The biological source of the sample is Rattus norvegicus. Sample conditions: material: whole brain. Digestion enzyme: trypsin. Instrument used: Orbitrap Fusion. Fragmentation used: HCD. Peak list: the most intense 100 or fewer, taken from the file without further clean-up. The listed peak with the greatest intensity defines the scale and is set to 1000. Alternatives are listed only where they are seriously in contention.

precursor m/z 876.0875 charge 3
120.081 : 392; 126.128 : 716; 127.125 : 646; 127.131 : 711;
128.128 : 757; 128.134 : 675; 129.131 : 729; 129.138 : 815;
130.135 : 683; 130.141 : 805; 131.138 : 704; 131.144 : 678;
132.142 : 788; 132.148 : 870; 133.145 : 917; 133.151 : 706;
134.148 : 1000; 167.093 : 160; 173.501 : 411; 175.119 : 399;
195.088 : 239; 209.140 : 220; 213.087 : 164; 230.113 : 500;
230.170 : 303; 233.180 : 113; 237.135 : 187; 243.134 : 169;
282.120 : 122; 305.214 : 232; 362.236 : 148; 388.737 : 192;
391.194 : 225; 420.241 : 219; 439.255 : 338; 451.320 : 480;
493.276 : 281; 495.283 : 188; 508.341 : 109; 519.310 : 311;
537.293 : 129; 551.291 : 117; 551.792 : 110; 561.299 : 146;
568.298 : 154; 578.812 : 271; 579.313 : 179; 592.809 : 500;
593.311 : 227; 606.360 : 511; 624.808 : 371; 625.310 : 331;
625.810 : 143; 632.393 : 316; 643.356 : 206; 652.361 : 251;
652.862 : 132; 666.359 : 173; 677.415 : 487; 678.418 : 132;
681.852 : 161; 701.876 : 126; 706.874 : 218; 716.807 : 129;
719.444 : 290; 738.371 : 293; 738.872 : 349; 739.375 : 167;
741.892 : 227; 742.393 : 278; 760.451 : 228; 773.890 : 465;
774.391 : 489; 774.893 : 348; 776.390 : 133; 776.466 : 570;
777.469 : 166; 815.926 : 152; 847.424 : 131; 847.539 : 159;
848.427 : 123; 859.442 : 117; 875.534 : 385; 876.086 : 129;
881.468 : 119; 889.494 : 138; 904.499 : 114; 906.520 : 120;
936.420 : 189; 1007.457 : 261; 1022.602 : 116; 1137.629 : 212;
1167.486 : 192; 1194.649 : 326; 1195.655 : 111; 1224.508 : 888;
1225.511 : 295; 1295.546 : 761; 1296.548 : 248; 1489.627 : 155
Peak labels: 120.081: imm(F) | 126.128: reporter | 127.125: reporter | 127.131: reporter | 128.128: reporter | 128.134: reporter | 129.131: reporter | 129.138: reporter | 130.135: reporter | 130.141: reporter | 131.138: reporter | 131.144: reporter | 132.142: reporter | 132.148: reporter | 133.145: reporter | 133.151: reporter | 134.148: reporter | 175.119: y1 | 305.214: tag ion | 362.236: b1 | 391.194: y3 | 493.276: b2 | 561.299: y5 | 606.360: b3 | 666.359: b10^2+ | 701.876: b11^2+ | 716.807: y13^2+ | 719.444: b4 | 776.390: y7 | 776.466: b5 | 777.469: b5 13C | 876.086: parent^3+ | 936.420: y8 | 1007.457: y9 | 1022.602: b7 | 1137.629: b8 | 1167.486: y10 | 1194.649: b9 | 1195.655: b9 13C | 1224.508: y11 | 1225.511: y11 13C | 1295.546: y12 | 1296.548: y12 13C | 1489.627: y14
Candidate sequences:
* [TMTpro]-GMLLGVFDGHAGC[Carbamidomethyl]AC[Carbamidomethyl]SQAVSER (near certain, 99%)
Theoretical neutral mass: 2625.2423 Da; Precursor mass error: -0.6 ppm; Bonds covered: 17 of 21; Protein: [Pyruvate dehydrogenase [acetyl-transferring]]-phosphatase 1, mitochondrial (Pdp1, O88483); Position in protein: 137-158; Precursor neutral mass: 2625.241 Da